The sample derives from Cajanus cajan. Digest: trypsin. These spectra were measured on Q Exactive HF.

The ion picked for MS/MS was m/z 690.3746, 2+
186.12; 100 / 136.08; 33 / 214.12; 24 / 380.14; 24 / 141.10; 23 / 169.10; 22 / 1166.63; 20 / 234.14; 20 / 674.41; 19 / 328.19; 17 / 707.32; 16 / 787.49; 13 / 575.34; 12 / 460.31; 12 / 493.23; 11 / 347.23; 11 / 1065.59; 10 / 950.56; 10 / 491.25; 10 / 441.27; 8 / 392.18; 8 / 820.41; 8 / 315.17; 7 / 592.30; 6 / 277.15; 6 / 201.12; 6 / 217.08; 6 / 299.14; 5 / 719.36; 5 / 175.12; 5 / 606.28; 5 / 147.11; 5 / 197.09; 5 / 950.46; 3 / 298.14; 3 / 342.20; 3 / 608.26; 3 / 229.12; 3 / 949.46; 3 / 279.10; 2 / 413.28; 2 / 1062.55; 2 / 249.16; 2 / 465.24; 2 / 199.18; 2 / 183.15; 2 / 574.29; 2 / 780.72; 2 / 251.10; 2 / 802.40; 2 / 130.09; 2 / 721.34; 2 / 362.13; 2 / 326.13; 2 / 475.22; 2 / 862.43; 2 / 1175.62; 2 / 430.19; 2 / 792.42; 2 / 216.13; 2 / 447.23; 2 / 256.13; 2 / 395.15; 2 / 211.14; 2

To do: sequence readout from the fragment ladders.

The neutral mass calculated from the precursor m/z 690.3746 and charge 2+ is 1378.735 Da.

The y series is read from the C-terminus and starts from water plus a proton (19.018):
y1 147.11: +128.09 = K
y2 234.14: +87.03 = S
y3 347.23: +113.09 = L/I
y4 460.31: +113.08 = L/I
y5 575.34: +115.03 = D
y6 674.41: +99.07 = V
y7 787.49: +113.08 = L/I
y8 950.56: +163.07 = Y
y9 1065.59: +115.03 = D
y10 1166.63: +101.04 = T
MH+ - last y ion: 213.11 = a mass that would fit G + R, or N + V

For the b series, read from the N-terminus and start from a proton (1.007):
b2 214.12: +213.11 = a mass that would fit G + R, or N + V
b3 315.17: +101.05 = T
b4 430.19: +115.02 = D

From these steps alone: {213.11}TDYLVDLLSK. L stands for leucine or isoleucine, which have the same mass.

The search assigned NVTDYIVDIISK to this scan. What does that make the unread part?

213.11 = NV (calculated 213.111)
Peptide mass: 1378.734 Da (calculated).

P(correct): 99%
Matched peaks:
y1+ +K: 147.11
y2+ +S: 234.14
y3+ +I: 347.23
y4+ +I: 460.31
y5+ +D: 575.34
y6+ +V: 674.41
y7+ +I: 787.49
y8+ +Y: 950.56
y9+ +D: 1065.59
y10+ +T: 1166.63
b2+ +NV: 214.12
b3+ +T: 315.17
b4+ +D: 430.19
y1-NH3+: 130.09
y2-H2O+: 216.13
b2-NH3+: 197.09
b3-NH3+: 298.14
a2+: 186.12
int. VT: 201.12
int. TD: 217.08
int. DI: 229.12
int. YI-CO: 249.16
int. DY-CO: 251.10
int. YI: 277.15
int. DY: 279.10
int. IVD: 328.19
int. DII: 342.20
int. TDY-H2O: 362.13
int. TDY: 380.14
int. DYI: 392.18
int. IVDI: 441.27
int. DYIV: 491.25
int. TDYI: 493.23
imm Y: 136.08